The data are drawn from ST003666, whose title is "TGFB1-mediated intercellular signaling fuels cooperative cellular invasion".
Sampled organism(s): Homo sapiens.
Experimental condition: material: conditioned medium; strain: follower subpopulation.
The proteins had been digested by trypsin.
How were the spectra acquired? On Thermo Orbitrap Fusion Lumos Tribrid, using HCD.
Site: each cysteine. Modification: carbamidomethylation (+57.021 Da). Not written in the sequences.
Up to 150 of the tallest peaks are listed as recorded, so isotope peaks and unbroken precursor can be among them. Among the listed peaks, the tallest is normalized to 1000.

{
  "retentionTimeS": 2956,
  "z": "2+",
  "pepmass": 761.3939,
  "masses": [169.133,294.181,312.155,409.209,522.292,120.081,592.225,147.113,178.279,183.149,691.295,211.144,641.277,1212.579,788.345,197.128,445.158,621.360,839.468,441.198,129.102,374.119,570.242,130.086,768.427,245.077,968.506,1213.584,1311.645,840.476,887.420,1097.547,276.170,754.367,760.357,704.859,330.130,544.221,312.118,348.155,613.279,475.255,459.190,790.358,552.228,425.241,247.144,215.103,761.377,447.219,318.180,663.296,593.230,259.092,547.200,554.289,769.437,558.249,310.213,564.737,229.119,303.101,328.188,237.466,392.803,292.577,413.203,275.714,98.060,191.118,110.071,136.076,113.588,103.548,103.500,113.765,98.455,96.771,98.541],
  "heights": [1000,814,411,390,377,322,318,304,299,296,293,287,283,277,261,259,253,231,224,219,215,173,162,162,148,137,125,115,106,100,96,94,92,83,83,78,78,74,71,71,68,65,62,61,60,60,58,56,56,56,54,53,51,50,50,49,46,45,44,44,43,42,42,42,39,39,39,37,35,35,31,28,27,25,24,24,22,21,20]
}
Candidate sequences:
#1 IPVDEEAFVIDFK	99%
Modifications: none
Backbone bonds with an ion: 12 of 12
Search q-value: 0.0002
Species: Homo sapiens
Observed mass: 1520.773 Da
Residues the ladder does not order: none
Fragment matches: [(120.081, "imm F"), (129.102, "y1-H2O"), (130.086, "y1-NH3"), (147.113, "y1"), (169.133, "int PV-CO"), (183.149, "a2"), (197.128, "int PV"), (211.144, "b2"), (215.103, "int VD"), (229.119, "int ID"), (245.077, "int DE"), (247.144, "int FV"), (259.092, "int EE"), (276.170, "y2-H2O"), (294.181, "y2"), (310.213, "b3"), (312.118, "int EEA-H2O"), (312.155, "int PVD"), (318.180, "int AFV"), (328.188, "int VID"), (330.130, "int EEA"), (348.155, "int EAF"), (374.119, "int DEE"), (409.209, "y3"), (425.241, "b4"), (441.198, "int PVDE"), (445.158, "int DEEA"), (475.255, "int FVID"), (522.292, "y4"), (554.289, "b5"), (570.242, "int PVDEE"), (621.360, "y5"), (641.277, "int PVDEEA"), (704.859, "y12^2"), (754.367, "b7"), (768.427, "y6"), (769.437, "y6 iso1"), (839.468, "y7"), (840.476, "y7 iso1"), (968.506, "y8"), (1097.547, "y9"), (1212.579, "y10"), (1213.584, "y10 iso1"), (1311.645, "y11")]